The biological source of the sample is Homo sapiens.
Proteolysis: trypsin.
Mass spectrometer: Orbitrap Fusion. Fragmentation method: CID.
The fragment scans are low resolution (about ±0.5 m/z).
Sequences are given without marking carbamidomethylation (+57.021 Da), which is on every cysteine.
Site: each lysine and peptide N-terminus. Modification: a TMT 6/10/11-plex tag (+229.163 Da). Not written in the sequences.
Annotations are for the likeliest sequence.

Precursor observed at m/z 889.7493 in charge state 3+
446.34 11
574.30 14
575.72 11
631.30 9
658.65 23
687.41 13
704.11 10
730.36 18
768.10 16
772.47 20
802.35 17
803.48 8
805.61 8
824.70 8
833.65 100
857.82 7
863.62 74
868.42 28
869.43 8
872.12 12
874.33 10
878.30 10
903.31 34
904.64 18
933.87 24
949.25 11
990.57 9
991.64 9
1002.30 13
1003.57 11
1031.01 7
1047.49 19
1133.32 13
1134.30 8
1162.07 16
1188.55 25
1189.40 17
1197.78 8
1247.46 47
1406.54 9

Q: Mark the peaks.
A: [(446.34, "y4"), (574.30, "y5"), (631.30, "b4 or y11(2+)"), (687.41, "y6"), (704.11, "b10(2+)"), (730.36, "b5"), (768.10, "y13(2+) or b11(2+)"), (802.35, "y7"), (803.48, "y7+i"), (833.65, "b12(2+)"), (903.31, "y8"), (933.87, "b14(2+)"), (1002.30, "y9"), (1047.49, "b16(2+)"), (1133.32, "b8 or y10"), (1162.07, "y20(2+) or b18(2+)"), (1188.55, "b19-H2O(2+)"), (1197.78, "b19(2+)"), (1247.46, "b20(2+)"), (1406.54, "b10")]

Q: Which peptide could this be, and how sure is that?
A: DNGDVCQDCIQMVTDIQTAVR
Posterior probability: 99%
Not ruled out: n/a

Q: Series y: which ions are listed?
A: y4, y5, y6, y7, y8 and y9.

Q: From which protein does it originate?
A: Prosaposin (PSAP, P07602), residues 193 to 213.

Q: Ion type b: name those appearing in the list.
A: b5, b10, b12, b14, b16, b19 and b20.

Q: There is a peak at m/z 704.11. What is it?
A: The peak at m/z 704.11 is assigned to b10(2+), which represents the first 10 residues (DNGDVCQDCI), charge 2+.